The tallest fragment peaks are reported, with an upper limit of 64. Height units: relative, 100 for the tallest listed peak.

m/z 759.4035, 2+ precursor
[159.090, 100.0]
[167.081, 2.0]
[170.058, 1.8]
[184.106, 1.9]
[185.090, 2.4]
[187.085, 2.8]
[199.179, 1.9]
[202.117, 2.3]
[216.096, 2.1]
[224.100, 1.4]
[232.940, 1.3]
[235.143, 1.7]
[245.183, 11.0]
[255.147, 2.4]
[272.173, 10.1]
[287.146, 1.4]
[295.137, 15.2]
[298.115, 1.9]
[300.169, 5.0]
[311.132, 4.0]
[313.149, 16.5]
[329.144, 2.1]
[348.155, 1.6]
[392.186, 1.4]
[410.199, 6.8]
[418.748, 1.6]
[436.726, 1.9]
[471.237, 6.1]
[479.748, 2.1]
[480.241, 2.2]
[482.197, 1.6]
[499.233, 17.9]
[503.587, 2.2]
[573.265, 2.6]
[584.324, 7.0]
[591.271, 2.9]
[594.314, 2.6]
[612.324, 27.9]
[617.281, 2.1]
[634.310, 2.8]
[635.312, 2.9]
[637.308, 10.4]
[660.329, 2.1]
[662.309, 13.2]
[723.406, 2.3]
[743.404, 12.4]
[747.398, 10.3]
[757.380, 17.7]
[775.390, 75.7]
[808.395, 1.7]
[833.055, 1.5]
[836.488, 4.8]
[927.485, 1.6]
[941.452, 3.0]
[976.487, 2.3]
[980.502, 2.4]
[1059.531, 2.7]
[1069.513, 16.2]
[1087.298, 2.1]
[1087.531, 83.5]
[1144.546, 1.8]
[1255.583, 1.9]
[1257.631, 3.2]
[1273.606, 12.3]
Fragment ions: 245.183 [y2+] | 743.404 [y6+] | 348.155 [b3+] | 591.271 [b6+] | 662.309 [b7+] | 775.390 [b8+] | 1087.531 [b11+] | 1273.606 [b12+] | 573.265 [b6-H2O+] | 757.380 [b8-H2O+] | 1069.513 [b11-H2O+] | 634.310 [a7+] | 747.398 [a8+] | 1059.531 [a11+] | 167.081 [PS-H2O internal] | 185.090 [PS internal] | 216.096 [SQ internal] | 272.173 [WL-CO internal] | 295.137 [PSQ-H2O internal] | 300.169 [WL internal] | 313.149 [PSQ internal] | 329.144 [PSGS internal] | 159.090 [imm(W)]
Top candidate: YPSGSVALPSQWLL (0.85); else none of these (0.15)
Calculated mass: 1516.7926 Da
Intensity explained: 73%
Protein's organism: Homo sapiens
Measured neutral mass: 1516.792 Da
Cleavage: one end was not made by the enzyme
Residues whose order the peaks leave open: Y1-S3, G4-V6, P9-Q11

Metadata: Sample from Homo sapiens. Sample details: strain: LS174T; material: colon epithelial cell line. The enzyme used for digestion was trypsin. Mass spectrometer used: Q Exactive. Where isotope peaks gave a fragment's charge, it was converted to its singly charged m/z.